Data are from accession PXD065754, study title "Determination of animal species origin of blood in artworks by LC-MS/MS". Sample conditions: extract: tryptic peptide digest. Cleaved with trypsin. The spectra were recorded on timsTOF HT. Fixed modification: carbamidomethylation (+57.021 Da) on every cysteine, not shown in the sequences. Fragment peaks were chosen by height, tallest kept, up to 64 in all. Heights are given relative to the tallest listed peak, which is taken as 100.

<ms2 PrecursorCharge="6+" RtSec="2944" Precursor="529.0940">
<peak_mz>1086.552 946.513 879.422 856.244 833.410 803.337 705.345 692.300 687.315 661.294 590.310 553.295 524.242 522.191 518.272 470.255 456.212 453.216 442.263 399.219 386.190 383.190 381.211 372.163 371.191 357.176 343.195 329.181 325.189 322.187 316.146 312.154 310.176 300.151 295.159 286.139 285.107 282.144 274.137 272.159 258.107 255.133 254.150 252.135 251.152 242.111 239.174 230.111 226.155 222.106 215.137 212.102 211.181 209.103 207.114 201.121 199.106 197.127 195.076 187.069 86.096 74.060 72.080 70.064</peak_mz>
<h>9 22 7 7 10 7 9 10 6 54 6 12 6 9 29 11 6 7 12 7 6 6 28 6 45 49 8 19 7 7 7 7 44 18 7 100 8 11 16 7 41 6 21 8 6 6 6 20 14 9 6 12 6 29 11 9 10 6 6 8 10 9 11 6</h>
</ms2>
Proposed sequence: unassigned
Neutral mass: 3168.520 Da